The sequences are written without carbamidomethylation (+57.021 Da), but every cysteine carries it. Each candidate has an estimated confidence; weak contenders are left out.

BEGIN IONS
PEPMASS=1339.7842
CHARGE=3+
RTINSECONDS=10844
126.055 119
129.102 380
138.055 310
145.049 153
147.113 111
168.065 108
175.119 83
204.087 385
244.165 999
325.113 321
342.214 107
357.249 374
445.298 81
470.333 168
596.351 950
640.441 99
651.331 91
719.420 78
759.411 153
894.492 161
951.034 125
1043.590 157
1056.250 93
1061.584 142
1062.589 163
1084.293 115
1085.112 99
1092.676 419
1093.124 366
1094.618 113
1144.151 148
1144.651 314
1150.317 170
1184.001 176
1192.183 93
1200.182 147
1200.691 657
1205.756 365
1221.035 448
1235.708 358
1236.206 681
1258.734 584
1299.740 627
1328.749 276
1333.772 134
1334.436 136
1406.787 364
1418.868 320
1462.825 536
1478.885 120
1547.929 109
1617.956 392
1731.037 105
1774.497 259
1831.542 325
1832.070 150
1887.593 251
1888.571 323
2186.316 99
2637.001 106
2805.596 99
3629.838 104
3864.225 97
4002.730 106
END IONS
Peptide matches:
1. HLQLAIRNDEELNKLLGKVTIAQGGVLPNIQAVLLPK via the M+1 peak (prob. 90%)
Modifications: none
Formula: C181H311N51O51
Bond coverage: 16 of 36
Measured neutral mass: 4016.331 Da (M+1 peak)
Interpreted peaks: {"129.102": "y1-H2O", "147.113": "y1", "244.165": "y2", "357.249": "y3", "470.333": "y4", "640.441": "y6", "651.331": "b11-H2O++", "894.492": "b15++", "951.034": "b16++", "1043.590": "b18++", "1061.584": "b9", "1062.589": "b9 iso1", "1092.676": "y10", "1093.124": "b19++", "1200.182": "b21++", "1200.691": "b21++ iso1", "1205.756": "y11", "1235.708": "b22++", "1236.206": "b22++ iso1", "1299.740": "b23++", "1333.772": "p-NH3+++", "1418.868": "y14", "1462.825": "b27++", "1617.956": "y16", "1731.037": "y17"}

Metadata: Taxonomy: Homo sapiens. Recorded for this sample: method: strong cation exchange fractionation; extract: strong cation exchange peptide fraction; fraction: SCX fraction 3. Cleavage enzyme: trypsin. Ion dissociation was performed by HCD.